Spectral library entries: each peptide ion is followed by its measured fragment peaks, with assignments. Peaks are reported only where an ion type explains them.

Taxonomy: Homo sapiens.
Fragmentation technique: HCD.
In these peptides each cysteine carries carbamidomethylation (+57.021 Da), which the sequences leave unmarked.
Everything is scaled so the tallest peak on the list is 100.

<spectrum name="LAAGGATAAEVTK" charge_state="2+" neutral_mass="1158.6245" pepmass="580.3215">
<Mz>147.114 157.134 185.129 248.162 256.167 257.126 313.189 347.232 441.247 479.254 488.261 523.781 524.279 547.311 571.322 571.805 618.347 719.394 790.435 847.456 904.478 975.514 1046.544</Mz>
<y>9.3 46.3 88.8 11.5 29.5 9.6 9.4 9.2 10.2 18.2 31.9 12.0 13.6 15.2 14.3 9.3 24.6 55.4 17.8 36.7 81.0 100.0 16.4</y>
<assignment>"y1" "a2" "b2" "y2" "b3" "int(AAGG)" "b4" "y3" "b6" "y11-H2O^2" "y11^2" "y12^2" "b7-H2O" "y5" "parent-H2O^2" "parent-NH3^2" "y6" "y7" "y8" "y9" "y10" "y11" "y12"</assignment>
</spectrum>
Match probability: 99%

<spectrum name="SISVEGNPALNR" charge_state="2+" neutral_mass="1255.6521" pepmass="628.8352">
<Mz>159.114 173.130 175.120 187.109 201.125 270.146 288.157 316.152 369.213 402.251 570.340 684.384 741.404 852.439 870.447 969.518 1056.550</Mz>
<y>28.8 100.0 13.8 18.5 42.0 33.6 19.2 6.0 10.7 5.6 58.0 11.4 70.8 5.5 81.2 21.2 75.6</y>
<assignment>"int(SV-CO)" "a2" "y1" "int(SV)" "b2" "b3-H2O" "b3" "int(SVE)" "b4-H2O" "y3" "y5" "y6" "y7" "y8-H2O" "y8" "y9" "y10"</assignment>
</spectrum>
Match probability: 90%

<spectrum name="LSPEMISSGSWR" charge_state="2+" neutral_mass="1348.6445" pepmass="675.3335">
<Mz>159.092 173.130 175.120 199.109 201.125 227.104 314.136 358.145 471.230 505.254 558.262 566.271 575.274 592.288 679.320 792.404 923.446 1034.471 1052.490 1149.547</Mz>
<y>5.8 15.4 14.9 41.4 13.4 81.6 7.4 46.5 12.4 13.0 10.3 7.9 83.4 25.9 100.0 61.8 83.8 6.6 38.3 25.7</y>
<assignment>"Imm-W" "a2" "y1" "int(PE-CO)" "b2" "int(PE)" "int(SPE)" "int(PEM)" "int(PEMI)" "y4" "b5" "y10-H2O^2" "y10^2" "y5" "y6" "y7" "y8" "y9-H2O" "y9" "y10"</assignment>
</spectrum>
Match probability: 99%

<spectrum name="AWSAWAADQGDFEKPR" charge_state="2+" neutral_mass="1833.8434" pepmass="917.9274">
<Mz>159.092 175.119 258.123 272.172 327.144 398.182 400.267 416.193 602.273 673.312 676.380 848.431 976.489 1091.513 1162.550 1233.587</Mz>
<y>17.3 24.9 56.2 100.0 16.4 70.9 75.7 23.5 28.4 25.1 56.9 20.0 66.2 49.5 62.9 58.9</y>
<assignment>"Imm-W" "y1" "b2" "y2" "b3-H2O" "b4-H2O" "y3" "b4" "b5" "b6" "y5" "y7" "y8" "y9" "y10" "y11"</assignment>
</spectrum>
Match probability: 99%

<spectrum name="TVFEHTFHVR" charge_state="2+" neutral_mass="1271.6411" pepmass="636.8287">
<Mz>110.071 120.081 173.128 175.119 201.123 239.113 249.124 267.108 274.187 277.117 348.192 389.708 398.714 411.246 454.230 463.234 527.765 536.770 558.314 586.301 614.294 627.821 659.361 778.411 796.420 907.454 925.459 1054.517 1072.532</Mz>
<y>28.4 27.4 100.0 23.0 57.4 5.2 7.2 4.5 7.6 8.8 9.8 19.7 37.2 11.7 12.6 12.2 10.9 60.2 19.5 13.0 5.4 14.3 43.6 5.1 47.2 4.0 27.5 4.7 53.4</y>
<assignment>"Imm-H" "Imm-F" "a2" "y1" "b2" "int(HT)" "int(TF)" "int(EH)" "y2" "int(FE)" "b3" "y6-H2O^2" "y6^2" "y3" "y7-H2O^2" "y7^2" "y8-H2O^2" "y8^2" "y4" "y9^2" "b5" "parent-H2O^2" "y5" "y6-H2O" "y6" "y7-H2O" "y7" "y8-H2O" "y8"</assignment>
</spectrum>
Match probability: 99%